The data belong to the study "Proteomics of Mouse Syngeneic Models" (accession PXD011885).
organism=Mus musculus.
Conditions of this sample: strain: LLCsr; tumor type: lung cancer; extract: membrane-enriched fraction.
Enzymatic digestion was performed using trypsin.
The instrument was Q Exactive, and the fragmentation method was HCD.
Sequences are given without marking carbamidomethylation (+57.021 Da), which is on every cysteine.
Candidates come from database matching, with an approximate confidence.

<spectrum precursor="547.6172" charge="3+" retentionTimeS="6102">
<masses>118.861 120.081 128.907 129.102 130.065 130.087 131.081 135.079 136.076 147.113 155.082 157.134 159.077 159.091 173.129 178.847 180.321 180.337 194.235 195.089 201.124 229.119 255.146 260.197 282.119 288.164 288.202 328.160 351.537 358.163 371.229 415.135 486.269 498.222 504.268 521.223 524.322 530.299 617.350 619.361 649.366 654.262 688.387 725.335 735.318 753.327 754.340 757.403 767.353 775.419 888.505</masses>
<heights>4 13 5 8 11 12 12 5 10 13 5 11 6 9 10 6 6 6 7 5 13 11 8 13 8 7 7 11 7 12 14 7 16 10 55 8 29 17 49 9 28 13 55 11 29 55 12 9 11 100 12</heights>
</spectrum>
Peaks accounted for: 147.113 -> y1 | 260.197 -> y2 | 504.268 -> y4 | 617.350 -> y5 | 688.387 -> y6 | 775.419 -> y7 | 888.505 -> y8 | 753.327 -> b7 | 129.102 -> y1-H2O | 130.087 -> y1-NH3 | 371.229 -> y3-H2O | 757.403 -> y7-H2O | 735.318 -> b7-H2O | 725.335 -> a7 | 131.081 -> internal SA-CO | 159.077 -> internal SA | 173.129 -> internal LS-CO | 195.089 -> internal GH | 201.124 -> internal LS | 229.119 -> internal ID | 282.119 -> internal GHS | 358.163 -> internal IDE | 159.091 -> immonium W
Shortlist:
1. VDGHSWALSAIDELK, probability 99%
Modified residues: none
Molecular formula: C73H113N19O24
Theoretical neutral mass: 1639.8206 Da
Bond coverage: 7 of 14
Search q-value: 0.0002
Source protein: Nuclear pore complex protein Nup155 (Nup155, Q99P88)
Residues: 454-468
Precursor neutral mass: 1639.830 Da
Order not fixed by the main ion series: V1-A7, D12-E13